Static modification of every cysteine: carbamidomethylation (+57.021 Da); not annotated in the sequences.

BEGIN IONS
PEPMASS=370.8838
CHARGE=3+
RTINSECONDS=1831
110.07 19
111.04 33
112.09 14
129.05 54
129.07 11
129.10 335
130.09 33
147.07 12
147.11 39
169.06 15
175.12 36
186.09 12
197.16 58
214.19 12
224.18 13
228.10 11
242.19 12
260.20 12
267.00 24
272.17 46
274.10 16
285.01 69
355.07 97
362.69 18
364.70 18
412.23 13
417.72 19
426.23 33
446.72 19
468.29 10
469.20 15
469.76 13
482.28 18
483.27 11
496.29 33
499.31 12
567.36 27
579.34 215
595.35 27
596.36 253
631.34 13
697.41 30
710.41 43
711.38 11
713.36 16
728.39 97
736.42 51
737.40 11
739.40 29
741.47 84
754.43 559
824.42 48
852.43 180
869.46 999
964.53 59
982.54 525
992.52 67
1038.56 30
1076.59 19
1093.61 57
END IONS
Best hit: KIN[Deamidated]GTPARPR (firm)
Modified residues: deamidation on N3
Calculated mass: 1109.6305 Da
Error: -0.9 ppm
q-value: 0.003
Neutral mass: 1109.630 Da
Peak annotations:
112.09	Imm-R-17
175.12	y1
214.19	a2
224.18	b2-18
242.19	b2
272.17	y2
274.10	int(N[Deamidated]GT)
426.23	y8-18^2
482.28	y4-17
483.27	y9-17^2
499.31	y4
579.34	y5-17
596.36	y5
697.41	y6
736.42	y7-18
737.40	y7-17
754.43	y7
852.43	y8-17
869.46	y8
964.53	y9-18
982.54	y9

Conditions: The protease here was trypsin. Acquisition instrument: Orbitrap Exploris 480.